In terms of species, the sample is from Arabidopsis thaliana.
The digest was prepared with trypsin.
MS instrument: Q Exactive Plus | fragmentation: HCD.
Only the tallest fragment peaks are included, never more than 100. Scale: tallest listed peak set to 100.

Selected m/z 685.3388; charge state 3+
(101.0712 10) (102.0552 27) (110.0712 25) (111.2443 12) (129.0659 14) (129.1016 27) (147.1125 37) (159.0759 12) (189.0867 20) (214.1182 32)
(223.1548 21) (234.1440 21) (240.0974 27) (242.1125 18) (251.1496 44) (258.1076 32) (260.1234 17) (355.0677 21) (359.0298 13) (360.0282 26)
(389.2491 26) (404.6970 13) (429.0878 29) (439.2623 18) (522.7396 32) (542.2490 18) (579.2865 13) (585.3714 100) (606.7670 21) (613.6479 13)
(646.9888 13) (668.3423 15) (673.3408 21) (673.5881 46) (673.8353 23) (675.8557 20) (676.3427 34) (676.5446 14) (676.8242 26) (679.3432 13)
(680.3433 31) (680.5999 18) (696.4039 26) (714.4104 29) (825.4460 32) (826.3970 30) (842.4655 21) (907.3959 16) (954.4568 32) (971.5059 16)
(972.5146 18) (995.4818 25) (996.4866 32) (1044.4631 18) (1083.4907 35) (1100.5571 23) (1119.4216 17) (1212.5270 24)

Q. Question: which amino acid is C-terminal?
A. Lysine (K)

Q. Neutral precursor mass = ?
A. 2052.995 Da, which is the difference m/z − 1.00728 multiplied by 3.

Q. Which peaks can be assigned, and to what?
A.
- y1 +K, 147.11
- y2 +K[+114.0429], 389.25
- y4 +PV, 585.37
- y5 +E, 714.41
- y6 +Q, 842.47
- y7 +E, 971.51
- y8 +E, 1100.56
- y10^2+ +EQ, 679.34
- b8, 826.40
- b9 +Q, 954.46
- b10 +E, 1083.49
- b10^2+, 542.25
- b11 +E, 1212.53
- b11^2+, 606.77
- y1-H2O, 129.10
- y5-H2O, 696.40
- y6-NH3, 825.45
- b6-NH3, 579.29
- b8-H2O^2+, 404.70
- a2, 189.09
- PVK[+114.0429] internal, 439.26
- imm. Q, 101.07
- imm. E, 102.06
- y7 iso1, 972.51

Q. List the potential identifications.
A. DTGPKPTEQEEQEPVK[+114.0429]K
Probability: 0.98
Close rivals: none close

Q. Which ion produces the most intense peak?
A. m/z 585.3714: y4, the last 4 residues (PVKK), charge 1+.

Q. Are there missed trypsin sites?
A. Missed sites: 0.

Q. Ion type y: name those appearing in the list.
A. y1, y2, y4, y5, y6, y7, y8 and y10.